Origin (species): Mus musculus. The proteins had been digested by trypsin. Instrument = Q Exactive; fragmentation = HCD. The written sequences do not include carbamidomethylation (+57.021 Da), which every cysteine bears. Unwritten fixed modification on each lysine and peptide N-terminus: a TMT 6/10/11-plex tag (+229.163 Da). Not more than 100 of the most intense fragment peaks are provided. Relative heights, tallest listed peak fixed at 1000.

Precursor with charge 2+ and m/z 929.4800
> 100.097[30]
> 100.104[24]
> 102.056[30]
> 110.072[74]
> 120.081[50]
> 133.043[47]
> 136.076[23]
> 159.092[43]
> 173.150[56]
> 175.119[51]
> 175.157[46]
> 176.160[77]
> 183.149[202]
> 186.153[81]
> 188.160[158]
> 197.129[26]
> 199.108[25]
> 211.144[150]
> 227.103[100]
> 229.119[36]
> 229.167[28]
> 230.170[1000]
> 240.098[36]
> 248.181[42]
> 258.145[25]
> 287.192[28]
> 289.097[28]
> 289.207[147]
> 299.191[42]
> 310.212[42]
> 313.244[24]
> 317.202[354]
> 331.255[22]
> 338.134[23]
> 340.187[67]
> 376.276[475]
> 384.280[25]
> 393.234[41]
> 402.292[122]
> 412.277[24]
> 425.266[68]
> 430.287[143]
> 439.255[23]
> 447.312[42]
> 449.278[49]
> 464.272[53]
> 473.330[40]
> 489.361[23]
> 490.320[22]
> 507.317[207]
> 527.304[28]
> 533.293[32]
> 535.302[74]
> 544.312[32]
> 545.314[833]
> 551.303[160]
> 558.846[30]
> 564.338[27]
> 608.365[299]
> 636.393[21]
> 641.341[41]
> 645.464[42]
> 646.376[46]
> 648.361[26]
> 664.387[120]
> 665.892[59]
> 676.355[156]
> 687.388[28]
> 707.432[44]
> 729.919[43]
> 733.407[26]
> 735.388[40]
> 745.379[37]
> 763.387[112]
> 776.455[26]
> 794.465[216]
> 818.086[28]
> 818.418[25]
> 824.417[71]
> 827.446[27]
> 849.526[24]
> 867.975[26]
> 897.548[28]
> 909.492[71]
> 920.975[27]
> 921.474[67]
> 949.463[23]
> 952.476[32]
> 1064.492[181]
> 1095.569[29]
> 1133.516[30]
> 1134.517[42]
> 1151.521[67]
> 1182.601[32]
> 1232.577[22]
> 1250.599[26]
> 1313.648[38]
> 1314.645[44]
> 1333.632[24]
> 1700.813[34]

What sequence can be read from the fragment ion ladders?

The precursor ion at m/z 929.4800 carries charge 2+, so its neutral mass is 1856.945 Da.

The y-ion series, read from the C-terminus, with a start of 19.018 (water plus a proton):
y1 376.276: +357.258 = K(+229.16)
y2 507.317: +131.041 = M
y3 608.365: +101.048 = T
y4 707.432: +99.067 = V
y5 794.465: +87.033 = S
y6 909.492: +115.027 = D
y7 1095.569: +186.077 = W
y8 1182.601: +87.032 = S
y9 1313.648: +131.047 = M
Delta (MH+ - last y): 544.30 = a gap (could be E + W, after taking off the terminal +229.16, in either order)

b ions, from the N-terminus, starting at a proton (1.007):
b1 317.202: +316.195 = S with the terminal +229.16
b2 430.287: +113.085 = L/I
b3 545.314: +115.027 = D
b4 676.355: +131.041 = M
b5 763.387: +87.032 = S
b6 949.463: +186.076 = W
b7 1064.492: +115.029 = D
b8 1151.521: +87.029 = S
b9 1250.599: +99.078 = V
What is left from the last b ion to MH+ less water: 589.34 = a gap of unknown composition

The peptide matched here is SIDMSWDSVTMK; its mass is calculated as 1856.942 Da. The steps do not tell L from I, so the letters chosen there are not shown by the ladders.

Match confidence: 99%
Labelled peaks:
| m/z | ion |
|---|---|
| 376.276 | y1 |
| 507.317 | y2 |
| 608.365 | y3 |
| 707.432 | y4 |
| 794.465 | y5 |
| 909.492 | y6 |
| 1095.569 | y7 |
| 1182.601 | y8 |
| 1313.648 | y9 |
| 317.202 | b1 |
| 430.287 | b2 |
| 545.314 | b3 |
| 676.355 | b4 |
| 763.387 | b5 |
| 949.463 | b6 |
| 1064.492 | b7 |
| 1151.521 | b8 |
| 1250.599 | b9 |
| 776.455 | y5-H2O |
| 412.277 | b2-H2O |
| 527.304 | b3-H2O |
| 745.379 | b5-H2O |
| 1133.516 | b8-H2O |
| 1232.577 | b9-H2O |
| 1333.632 | b10-H2O |
| 289.207 | a1 |
| 402.292 | a2 |
| 648.361 | a4 |
| 735.388 | a5 |
| 921.474 | a6 |
| 229.119 | internal-ID |
| 159.092 | immonium W |
| 230.170 | cleaved tag |
| 1134.517 | b8-H2O isotope |
| 1314.645 | y9 isotope |